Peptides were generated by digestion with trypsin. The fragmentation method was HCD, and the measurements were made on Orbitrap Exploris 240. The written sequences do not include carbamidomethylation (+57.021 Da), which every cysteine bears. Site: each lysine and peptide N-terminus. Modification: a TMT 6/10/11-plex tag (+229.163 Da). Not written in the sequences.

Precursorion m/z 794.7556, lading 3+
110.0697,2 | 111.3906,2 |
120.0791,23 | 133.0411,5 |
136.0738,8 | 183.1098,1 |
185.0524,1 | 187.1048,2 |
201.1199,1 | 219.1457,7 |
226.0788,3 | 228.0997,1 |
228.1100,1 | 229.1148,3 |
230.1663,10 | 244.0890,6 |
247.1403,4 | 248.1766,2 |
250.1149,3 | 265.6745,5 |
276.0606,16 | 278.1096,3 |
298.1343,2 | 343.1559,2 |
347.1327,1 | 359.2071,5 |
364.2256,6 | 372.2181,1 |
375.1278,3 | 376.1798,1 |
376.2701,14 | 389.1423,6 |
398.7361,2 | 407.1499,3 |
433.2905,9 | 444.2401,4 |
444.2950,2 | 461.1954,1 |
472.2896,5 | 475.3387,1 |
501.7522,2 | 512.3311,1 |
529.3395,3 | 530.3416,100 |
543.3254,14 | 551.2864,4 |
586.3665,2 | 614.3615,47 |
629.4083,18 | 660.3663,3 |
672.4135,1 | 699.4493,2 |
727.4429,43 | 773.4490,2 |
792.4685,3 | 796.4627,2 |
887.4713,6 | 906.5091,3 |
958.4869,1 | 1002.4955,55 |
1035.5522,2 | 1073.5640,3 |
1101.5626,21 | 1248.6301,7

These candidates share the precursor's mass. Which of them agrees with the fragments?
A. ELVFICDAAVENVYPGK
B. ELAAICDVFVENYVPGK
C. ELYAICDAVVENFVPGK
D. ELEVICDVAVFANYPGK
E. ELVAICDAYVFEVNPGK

B = ELAAICDVFVENYVPGK.

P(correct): 99%
Ions assigned:
immonium F	120.0791
immonium C(cam)	133.0411
immonium Y	136.0738
internal VE-CO	201.1199
internal VF-CO	219.1457
internal EN-H2O	226.0788
internal VE	229.1148
tag ion	230.1663
internal EN	244.0890
internal VF	247.1403
internal NY-CO	250.1149
y3(2+)	265.6745
internal CD	276.0606
internal NY	278.1096
internal VEN	343.1559
b1	359.2071
internal CDV	375.1278
internal FVE	376.1798
y1	376.2701
internal ICD	389.1423
internal ENY	407.1499
y2	433.2905
a2	444.2950
b2	472.2896
y3-H2O	512.3311
y3	530.3416
b3	543.3254
a4	586.3665
b4	614.3615
y4	629.4083
a5	699.4493
b5	727.4429
y5	792.4685
b6	887.4713
y6	906.5091
b7	1002.4955
y7	1035.5522
a8	1073.5640
b8	1101.5626
b9	1248.6301